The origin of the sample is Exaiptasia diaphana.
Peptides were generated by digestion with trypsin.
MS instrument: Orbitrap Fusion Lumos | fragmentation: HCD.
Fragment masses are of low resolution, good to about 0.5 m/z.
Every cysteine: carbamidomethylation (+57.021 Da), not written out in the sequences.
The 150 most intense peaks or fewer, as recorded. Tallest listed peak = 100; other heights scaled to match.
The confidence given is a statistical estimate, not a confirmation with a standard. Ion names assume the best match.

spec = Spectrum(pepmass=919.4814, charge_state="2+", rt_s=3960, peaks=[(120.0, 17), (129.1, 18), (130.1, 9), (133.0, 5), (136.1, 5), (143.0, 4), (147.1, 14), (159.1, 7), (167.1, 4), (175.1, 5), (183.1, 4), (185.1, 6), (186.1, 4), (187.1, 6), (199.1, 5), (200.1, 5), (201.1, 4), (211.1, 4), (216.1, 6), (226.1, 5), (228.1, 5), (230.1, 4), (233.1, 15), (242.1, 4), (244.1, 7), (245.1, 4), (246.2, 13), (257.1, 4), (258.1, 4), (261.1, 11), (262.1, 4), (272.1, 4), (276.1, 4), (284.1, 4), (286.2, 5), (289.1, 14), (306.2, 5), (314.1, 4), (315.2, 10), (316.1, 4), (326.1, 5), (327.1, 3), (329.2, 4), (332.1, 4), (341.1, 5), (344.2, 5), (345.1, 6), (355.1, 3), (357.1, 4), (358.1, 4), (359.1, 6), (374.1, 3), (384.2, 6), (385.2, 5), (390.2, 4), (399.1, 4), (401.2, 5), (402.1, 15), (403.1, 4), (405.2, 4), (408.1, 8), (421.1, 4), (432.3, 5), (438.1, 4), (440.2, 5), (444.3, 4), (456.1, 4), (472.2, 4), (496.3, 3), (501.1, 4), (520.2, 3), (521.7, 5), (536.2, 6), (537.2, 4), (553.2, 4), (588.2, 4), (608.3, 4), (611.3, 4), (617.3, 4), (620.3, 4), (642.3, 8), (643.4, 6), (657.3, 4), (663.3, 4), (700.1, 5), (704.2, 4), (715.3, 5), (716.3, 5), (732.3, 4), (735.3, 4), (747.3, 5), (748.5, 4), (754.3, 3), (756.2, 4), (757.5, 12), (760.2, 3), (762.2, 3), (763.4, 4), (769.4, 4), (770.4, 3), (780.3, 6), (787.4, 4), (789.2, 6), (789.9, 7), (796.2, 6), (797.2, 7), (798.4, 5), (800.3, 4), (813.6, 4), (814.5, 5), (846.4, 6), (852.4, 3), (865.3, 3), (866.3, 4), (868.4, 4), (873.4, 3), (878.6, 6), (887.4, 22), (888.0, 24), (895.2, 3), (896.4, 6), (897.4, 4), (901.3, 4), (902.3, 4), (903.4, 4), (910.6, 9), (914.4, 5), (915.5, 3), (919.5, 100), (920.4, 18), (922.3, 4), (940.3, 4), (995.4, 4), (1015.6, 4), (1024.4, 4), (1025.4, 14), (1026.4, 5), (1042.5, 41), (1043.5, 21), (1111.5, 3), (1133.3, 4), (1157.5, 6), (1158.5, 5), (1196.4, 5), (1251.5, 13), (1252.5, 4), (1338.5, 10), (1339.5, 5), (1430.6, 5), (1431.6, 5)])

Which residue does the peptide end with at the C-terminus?
Lysine, K.

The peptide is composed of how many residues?
Number of residues: 16.

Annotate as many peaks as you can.
y1 +K at 147.1; y2 +V at 246.2; y3 +V at 345.1; y4 +S at 432.3; y6 +PI at 642.3; y9 +PFR at 1042.5; y10 +D at 1157.5; y13 +GSE at 1430.6; b2 +FL at 261.1; b3 +M[Oxidation] at 408.1; b7 at 796.2; b10 +PFR at 1196.4; y1-H2O at 129.1; y2-H2O at 228.1; b3-H2O at 390.2; b6-H2O at 663.3; a2 at 233.1; p-H2O^2+ at 910.6; y9 isotope at 1043.5; y10 isotope at 1158.5; y13 isotope at 1431.6

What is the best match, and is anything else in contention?
FLM[Oxidation]GSEDPFRPISVVK
Probability: 99%

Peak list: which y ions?
y1, y2, y3, y4, y6, y9, y10 and y13.

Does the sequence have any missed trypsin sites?
Missed sites: 0.